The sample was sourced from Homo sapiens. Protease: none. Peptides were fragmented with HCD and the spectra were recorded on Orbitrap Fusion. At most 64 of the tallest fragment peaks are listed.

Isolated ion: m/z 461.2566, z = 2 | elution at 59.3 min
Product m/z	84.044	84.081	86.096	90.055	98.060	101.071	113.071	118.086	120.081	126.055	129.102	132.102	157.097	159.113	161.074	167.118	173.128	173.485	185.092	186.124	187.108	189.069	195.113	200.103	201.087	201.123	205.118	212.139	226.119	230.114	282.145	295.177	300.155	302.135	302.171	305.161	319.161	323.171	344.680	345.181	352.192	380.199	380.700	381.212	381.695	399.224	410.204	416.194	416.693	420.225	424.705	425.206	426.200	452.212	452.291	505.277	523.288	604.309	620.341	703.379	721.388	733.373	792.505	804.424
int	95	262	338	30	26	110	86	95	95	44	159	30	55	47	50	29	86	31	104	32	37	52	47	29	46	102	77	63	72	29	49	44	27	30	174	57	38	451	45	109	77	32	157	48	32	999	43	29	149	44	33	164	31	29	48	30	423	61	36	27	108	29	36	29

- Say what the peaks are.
  y1 at 118.086, y2 at 205.118, y3 at 302.171, y4 at 399.224, y7 at 721.388, b2 at 201.123, b5 at 523.288, b6 at 620.341, b8 at 804.424, y2-H2O at 187.108, y4-H2O at 381.212, y7-H2O at 703.379, b5-H2O at 505.277, a2 at 173.128, int. SP-CO at 157.097, int. PP-CO at 167.118, int. SP at 185.092, int. PP at 195.113, int. PQ at 226.119, int. SPP at 282.145, int. PPQ at 323.171, int. SPPQ at 410.204, int. PPQP at 420.225, int. PPQPPS at 604.309, immonium Q-NH3 at 84.044, immonium L/I at 86.096, immonium Q at 101.071

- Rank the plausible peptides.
  ISPPQPPSV
Confidence: near certain, 99%
Lower-ranked matches: none

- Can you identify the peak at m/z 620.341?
  That's b6 at m/z 620.341, in other words the first 6 residues (ISPPQP), charge 1+.

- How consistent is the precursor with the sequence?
  That is an error of +2.1 ppm, since the calculated m/z is 461.2556.

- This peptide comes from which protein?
  Protein PRRC2C (PRRC2C, Q9Y520), residues 2012 to 2020.

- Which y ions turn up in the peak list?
  y1, y2, y3, y4 and y7.